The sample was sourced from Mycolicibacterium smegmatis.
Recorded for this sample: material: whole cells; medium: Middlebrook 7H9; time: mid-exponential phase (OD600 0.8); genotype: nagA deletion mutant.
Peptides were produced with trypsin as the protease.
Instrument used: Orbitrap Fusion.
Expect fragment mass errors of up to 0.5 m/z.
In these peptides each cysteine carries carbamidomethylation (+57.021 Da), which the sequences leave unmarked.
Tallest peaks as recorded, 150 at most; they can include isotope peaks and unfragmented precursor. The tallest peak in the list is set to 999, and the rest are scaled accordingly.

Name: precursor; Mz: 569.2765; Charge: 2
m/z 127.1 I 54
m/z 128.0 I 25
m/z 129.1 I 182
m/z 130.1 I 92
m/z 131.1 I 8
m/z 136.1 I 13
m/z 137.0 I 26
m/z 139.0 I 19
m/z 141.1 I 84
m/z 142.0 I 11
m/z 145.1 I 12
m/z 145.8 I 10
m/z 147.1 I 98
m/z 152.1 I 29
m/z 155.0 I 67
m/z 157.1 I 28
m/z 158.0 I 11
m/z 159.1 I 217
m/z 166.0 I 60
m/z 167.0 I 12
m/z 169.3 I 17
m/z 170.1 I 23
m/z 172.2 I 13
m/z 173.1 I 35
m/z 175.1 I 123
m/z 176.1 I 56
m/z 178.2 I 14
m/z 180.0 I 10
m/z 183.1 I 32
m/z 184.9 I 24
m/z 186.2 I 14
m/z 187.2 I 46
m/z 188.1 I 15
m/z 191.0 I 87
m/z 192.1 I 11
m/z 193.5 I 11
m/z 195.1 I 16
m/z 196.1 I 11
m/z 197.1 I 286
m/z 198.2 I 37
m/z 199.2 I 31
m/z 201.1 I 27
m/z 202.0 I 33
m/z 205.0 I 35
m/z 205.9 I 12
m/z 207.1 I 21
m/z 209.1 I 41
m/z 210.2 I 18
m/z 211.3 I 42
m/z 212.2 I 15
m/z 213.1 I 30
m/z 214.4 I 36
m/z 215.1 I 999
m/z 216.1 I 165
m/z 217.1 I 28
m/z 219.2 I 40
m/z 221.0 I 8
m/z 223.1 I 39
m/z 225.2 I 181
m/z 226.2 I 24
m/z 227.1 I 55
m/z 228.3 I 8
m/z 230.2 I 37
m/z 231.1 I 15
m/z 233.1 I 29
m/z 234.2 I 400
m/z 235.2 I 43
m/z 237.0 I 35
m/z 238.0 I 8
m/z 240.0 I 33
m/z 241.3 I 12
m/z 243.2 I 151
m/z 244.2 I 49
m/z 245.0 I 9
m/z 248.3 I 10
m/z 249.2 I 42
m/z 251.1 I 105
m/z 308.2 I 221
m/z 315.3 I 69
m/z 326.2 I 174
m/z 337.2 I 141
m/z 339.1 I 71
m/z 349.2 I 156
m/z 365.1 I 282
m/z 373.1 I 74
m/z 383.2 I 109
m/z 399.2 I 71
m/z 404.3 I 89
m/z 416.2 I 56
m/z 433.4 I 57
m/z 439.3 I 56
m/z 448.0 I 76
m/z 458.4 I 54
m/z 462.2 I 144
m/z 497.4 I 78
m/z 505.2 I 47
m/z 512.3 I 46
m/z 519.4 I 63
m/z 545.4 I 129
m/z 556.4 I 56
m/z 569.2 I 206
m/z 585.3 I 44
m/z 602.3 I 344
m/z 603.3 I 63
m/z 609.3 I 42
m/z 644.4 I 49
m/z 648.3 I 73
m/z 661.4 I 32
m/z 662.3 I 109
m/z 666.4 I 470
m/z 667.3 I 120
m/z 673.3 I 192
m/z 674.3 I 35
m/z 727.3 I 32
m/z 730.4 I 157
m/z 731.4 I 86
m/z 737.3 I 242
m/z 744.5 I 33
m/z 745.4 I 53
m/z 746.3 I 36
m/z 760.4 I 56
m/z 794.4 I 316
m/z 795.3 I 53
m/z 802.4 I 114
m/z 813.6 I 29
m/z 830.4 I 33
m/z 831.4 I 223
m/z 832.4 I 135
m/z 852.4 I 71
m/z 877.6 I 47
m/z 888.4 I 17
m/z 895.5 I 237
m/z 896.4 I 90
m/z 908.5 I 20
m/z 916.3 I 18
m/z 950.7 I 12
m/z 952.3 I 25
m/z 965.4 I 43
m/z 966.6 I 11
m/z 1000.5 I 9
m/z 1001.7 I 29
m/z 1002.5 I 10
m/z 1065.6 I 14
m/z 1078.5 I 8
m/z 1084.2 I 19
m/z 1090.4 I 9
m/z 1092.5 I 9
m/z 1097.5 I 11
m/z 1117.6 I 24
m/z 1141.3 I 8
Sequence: ELTGAGM[Oxidation]LDSK
How sure: 99%
Precursor mass error: +0.1 ppm
Matched intensity: 37%
Residues whose order the peaks leave open: E1-L2
Interpreted peaks: 129.1 y1-18, 147.1 y1, 215.1 a2, 225.2 b2-18, 234.2 y2, 243.2 b2, 326.2 b3-18, 349.2 y3, 383.2 b4-18, 462.2 y4, 609.3 y5, 666.4 y6, 667.3 y6 13C, 737.3 y7, 794.4 y8, 795.3 y8 13C, 895.5 y9, 896.4 y9 13C